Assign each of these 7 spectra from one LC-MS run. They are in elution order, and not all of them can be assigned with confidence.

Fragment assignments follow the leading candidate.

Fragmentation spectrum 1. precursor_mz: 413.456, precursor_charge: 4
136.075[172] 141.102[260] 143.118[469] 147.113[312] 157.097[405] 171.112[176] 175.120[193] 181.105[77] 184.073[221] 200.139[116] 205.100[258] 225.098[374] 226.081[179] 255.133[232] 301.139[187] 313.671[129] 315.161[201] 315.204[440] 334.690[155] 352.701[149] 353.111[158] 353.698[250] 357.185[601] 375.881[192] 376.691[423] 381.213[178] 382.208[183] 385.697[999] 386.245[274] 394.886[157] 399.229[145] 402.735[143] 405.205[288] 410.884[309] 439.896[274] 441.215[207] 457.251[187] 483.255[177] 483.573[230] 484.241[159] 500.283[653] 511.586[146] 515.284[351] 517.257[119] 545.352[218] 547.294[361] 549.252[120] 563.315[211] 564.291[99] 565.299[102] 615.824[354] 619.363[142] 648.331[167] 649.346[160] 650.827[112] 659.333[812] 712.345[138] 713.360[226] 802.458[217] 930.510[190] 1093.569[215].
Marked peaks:
mz,ion
175.120,y1 +R
545.352,y3 +KK[+114.0429]
802.458,y5 +QE
930.510,y6 +Q
1093.569,y7 +Y
547.294,y7^2
615.824,y8^2 +H
410.884,y8^3
659.333,y9^2 +S
439.896,y9^3
483.573,y10^3 +M
517.257,y11^3 +T
457.251,y6-NH3^2
650.827,y9-NH3^2
500.283,internal-EKK[+114.0429]
136.075,imm. Y
ID: TTMSHYQQEKK[+114.0429]R
ID confidence: weak
Competing matches: TTMSHYQQEK[+114.0429]KR, weak
Too few site-determining ions to place the modification firmly.

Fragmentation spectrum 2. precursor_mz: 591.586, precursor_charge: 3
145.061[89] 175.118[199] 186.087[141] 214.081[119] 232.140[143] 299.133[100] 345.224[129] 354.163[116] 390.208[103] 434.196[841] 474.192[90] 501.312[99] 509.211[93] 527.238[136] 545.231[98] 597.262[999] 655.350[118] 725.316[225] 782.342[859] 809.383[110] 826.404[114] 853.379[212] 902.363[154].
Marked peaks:
mz,ion
175.118,y1 +R
434.196,y4 +GSD
597.262,y5 +Y
299.133,y5^2
725.316,y6 +Q
782.342,y7 +G
853.379,y8 +A
145.061,b2 +GS
474.192,b6
545.231,b7 +A
354.163,y6-H2O^2
214.081,b3-H2O
902.363,b12-H2O
186.087,internal-GQ
ID: GSSGGQAGSSGSAGQYGSDR
ID confidence: strong
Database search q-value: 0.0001

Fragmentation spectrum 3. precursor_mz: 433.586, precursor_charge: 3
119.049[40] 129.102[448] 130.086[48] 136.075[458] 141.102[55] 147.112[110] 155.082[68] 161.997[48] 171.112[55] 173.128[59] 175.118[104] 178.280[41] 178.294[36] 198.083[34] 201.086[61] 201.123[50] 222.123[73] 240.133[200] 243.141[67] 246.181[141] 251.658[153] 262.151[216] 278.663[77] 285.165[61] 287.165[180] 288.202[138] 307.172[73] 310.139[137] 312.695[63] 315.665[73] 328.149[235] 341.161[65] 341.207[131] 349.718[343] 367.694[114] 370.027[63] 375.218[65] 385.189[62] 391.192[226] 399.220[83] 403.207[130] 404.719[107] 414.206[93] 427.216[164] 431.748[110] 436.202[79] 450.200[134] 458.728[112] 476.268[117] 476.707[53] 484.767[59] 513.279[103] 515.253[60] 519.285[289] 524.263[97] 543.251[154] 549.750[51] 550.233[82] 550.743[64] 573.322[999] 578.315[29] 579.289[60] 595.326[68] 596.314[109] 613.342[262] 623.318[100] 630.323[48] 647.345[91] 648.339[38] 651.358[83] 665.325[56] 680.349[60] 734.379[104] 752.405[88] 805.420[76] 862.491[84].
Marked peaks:
mz,ion
147.112,y1 +K
246.181,y2 +V
375.218,y3 +E
476.268,y4 +T
573.322,y5 +P
287.165,y5^2
243.141,b3^2 +K[+114.0429]NK
613.342,b4 +Q
307.172,b4^2
129.102,y1-H2O
130.086,y1-NH3
399.220,y7-NH3^2
595.326,b4-H2O
596.314,b4-NH3
310.139,internal-PTE-H2O
328.149,internal-PTE
427.216,internal-PTEV
ID: K[+114.0429]NKQIPTEVK
ID confidence: moderate
Competing matches: KNK[+114.0429]QIPTEVK, very weak
Too few site-determining ions to place the modification firmly.
Probable second peptide in the scan: QKYEETHAELEASQKESR/5 at m/z 433.41, with y1 175.118, y2 262.151, y3 391.192, y4 519.285, y5 647.345, y6 734.379

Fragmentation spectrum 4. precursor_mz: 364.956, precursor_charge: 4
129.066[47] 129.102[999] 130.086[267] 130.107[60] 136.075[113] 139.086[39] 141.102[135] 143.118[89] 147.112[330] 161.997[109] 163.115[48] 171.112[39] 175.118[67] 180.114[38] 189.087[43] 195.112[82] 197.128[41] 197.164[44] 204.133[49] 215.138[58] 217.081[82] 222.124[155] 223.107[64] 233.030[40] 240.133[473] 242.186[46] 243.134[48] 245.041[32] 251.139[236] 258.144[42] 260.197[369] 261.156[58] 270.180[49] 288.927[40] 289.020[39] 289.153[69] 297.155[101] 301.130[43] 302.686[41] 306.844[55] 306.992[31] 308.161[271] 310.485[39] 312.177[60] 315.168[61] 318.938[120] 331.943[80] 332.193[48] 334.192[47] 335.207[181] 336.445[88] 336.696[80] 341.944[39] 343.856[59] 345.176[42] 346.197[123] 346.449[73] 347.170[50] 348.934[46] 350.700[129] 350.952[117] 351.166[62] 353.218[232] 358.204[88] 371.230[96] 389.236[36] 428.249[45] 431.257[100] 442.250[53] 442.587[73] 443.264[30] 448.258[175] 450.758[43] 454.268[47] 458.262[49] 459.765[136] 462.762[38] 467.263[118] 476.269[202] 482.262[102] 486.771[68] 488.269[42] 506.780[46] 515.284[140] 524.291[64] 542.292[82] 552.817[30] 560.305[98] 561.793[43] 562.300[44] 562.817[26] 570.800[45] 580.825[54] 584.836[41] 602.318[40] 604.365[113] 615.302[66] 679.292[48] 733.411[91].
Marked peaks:
mz,ion
147.112,y1 +K
260.197,y2 +L
389.236,y3 +E
476.269,y4 +S
604.365,y5 +K
302.686,y5^2
733.411,y6 +E
488.269,y7^2 +K[+114.0429]
240.133,b2 +[-17.0265]-QK
353.218,b3 +L
482.262,b4 +E
129.102,y1-H2O
130.086,y1-NH3
242.186,y2-H2O
371.230,y3-H2O
458.262,y4-H2O
358.204,y6-H2O^2
222.124,b2-H2O
223.107,b2-NH3
335.207,b3-H2O
454.268,a4
345.176,internal-EKS
ID: [-17.0265]-QKLEK[+114.0429]EKSELK
ID confidence: very strong
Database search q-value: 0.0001

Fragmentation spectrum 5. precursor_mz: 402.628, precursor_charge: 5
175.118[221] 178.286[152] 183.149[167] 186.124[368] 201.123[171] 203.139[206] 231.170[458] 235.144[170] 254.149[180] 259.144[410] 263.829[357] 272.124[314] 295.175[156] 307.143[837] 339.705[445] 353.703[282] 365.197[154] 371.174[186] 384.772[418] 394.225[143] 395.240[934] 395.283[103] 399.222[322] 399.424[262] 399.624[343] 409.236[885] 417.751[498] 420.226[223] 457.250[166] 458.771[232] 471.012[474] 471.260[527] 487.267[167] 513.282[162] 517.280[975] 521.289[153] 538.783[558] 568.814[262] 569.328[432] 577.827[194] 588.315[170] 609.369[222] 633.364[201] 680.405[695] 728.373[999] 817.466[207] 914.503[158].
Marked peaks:
mz,ion
307.143,y2 +C[+57.0215]K
420.226,y3 +I
517.280,y4 +P
259.144,y4^2
728.373,y6 +PN
457.250,y8^2 +GK
538.783,y9^2 +Y
588.315,y10^2 +V
417.751,b7^2
609.369,b5-NH3
680.405,b6-NH3
817.466,b7-NH3
409.236,b7-NH3^2
458.771,b8-NH3^2
568.814,b10-NH3^2
399.222,precursor-NH3^5
186.124,internal-GK
371.174,internal-PIC[+57.0215]
399.424,precursor-NH3^5 isotope
399.624,precursor-NH3^5 2nd isotope
ID: KLRVEAHVYGKPNPIC[+57.0215]K
ID confidence: strong
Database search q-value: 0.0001

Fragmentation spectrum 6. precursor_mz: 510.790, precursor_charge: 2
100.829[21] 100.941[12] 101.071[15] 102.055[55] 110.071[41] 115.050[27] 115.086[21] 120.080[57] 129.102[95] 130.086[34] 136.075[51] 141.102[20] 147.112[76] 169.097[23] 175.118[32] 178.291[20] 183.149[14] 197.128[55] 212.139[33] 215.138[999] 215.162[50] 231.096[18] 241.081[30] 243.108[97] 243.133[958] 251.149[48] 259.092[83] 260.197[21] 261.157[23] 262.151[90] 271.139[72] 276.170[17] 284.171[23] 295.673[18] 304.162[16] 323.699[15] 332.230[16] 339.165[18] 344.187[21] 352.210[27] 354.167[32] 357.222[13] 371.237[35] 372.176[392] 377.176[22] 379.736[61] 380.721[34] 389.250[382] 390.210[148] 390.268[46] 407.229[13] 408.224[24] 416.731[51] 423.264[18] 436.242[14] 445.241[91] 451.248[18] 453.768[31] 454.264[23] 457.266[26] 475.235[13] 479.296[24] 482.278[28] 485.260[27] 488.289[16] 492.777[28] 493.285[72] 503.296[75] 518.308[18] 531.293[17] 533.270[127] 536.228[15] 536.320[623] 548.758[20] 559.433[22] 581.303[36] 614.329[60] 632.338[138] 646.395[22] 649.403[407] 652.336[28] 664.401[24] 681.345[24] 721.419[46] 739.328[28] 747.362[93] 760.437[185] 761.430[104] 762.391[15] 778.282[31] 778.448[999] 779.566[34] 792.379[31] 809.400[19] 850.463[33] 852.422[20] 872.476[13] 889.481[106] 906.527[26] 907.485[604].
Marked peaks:
mz,ion
147.112,y1 +K
389.250,y2 +K[+114.0429]
536.320,y3 +F
649.403,y4 +I
778.448,y5 +E
907.485,y6 +E
243.133,b2 +IE
372.176,b3 +E
485.260,b4 +I
129.102,y1-H2O
130.086,y1-NH3
371.237,y2-H2O
518.308,y3-H2O
760.437,y5-H2O
380.721,y5-H2O^2
889.481,y6-H2O
445.241,y6-H2O^2
354.167,b3-H2O
215.138,a2
457.266,a4
231.096,internal-EE-CO
241.081,internal-EE-H2O
259.092,internal-EE
390.210,internal-FK[+114.0429]
503.296,internal-IFK[+114.0429]
632.338,internal-EIFK[+114.0429]
102.055,imm. E
120.080,imm. F
ID: IEEIFK[+114.0429]K
ID confidence: very strong
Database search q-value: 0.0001

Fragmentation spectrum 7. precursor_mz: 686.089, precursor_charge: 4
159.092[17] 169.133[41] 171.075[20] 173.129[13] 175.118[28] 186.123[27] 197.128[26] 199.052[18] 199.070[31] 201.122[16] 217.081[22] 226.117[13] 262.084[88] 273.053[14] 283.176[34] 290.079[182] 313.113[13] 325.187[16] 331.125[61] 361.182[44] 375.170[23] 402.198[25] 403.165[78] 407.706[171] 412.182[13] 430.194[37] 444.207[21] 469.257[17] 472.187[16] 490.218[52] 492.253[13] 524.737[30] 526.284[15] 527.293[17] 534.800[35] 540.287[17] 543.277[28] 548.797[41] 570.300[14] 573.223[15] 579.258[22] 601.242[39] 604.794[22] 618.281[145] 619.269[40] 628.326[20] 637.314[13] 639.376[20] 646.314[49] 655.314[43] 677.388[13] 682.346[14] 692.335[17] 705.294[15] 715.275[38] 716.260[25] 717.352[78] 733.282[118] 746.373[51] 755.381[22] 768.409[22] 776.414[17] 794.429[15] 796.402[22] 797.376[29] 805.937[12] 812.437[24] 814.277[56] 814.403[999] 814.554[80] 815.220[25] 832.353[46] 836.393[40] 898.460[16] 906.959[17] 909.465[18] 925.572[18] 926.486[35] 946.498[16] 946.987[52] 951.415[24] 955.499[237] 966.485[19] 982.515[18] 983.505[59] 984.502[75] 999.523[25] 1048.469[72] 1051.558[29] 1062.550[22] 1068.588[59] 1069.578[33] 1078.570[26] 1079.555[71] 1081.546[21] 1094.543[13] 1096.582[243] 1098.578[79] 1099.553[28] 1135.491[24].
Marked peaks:
mz,ion
175.118,y1 +R
361.182,y3 +GE
490.218,y4 +E
618.281,y5 +Q
717.352,y6 +V
814.403,y7 +P
407.706,y7^2
984.502,y9 +GL
543.277,y13^3
906.959,y15^2 +GK
955.499,y16^2 +P
290.079,b2 +C[+57.0215]E
403.165,b3 +I
733.282,b6 +SEN
832.353,b7 +V
796.402,y7-H2O
797.376,y7-NH3
909.465,y8-H2O
966.485,y9-H2O
898.460,y15-NH3^2
946.498,y16-H2O^2
946.987,y16-NH3^2
472.187,b4-H2O
715.275,b6-H2O
716.260,b6-NH3
262.084,a2
375.170,a3
169.133,internal-VP-CO
173.129,internal-IS-CO
186.123,internal-GK
197.128,internal-VP
199.070,internal-SE-H2O
201.122,internal-IS
217.081,internal-SE
283.176,internal-PGK
313.113,internal-SEN-H2O
325.187,internal-PVQ
331.125,internal-SEN
430.194,internal-SENV
444.207,internal-ISEN
469.257,internal-PGKW
527.293,internal-K[+114.0429]NGL
570.300,internal-PGKWT
812.437,internal-PGKWTK[+114.0429]
159.092,imm. W
ID: C[+57.0215]EISENVPGKWTK[+114.0429]NGLPVQEGER
ID confidence: moderate
Competing matches: C[+57.0215]EISENVPGK[+114.0429]WTKNGLPVQEGER, very weak
Too few site-determining ions to place the modification firmly.

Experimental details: Derived from Mus musculus. Conditions of this sample: material: tibialis anterior muscle (pooled); extract: diGly (K-ε-GG) ubiquitin remnant peptide enrichment. Protease for the digest: trypsin. The spectra come from Orbitrap Fusion Lumos, and fragmentation was by HCD.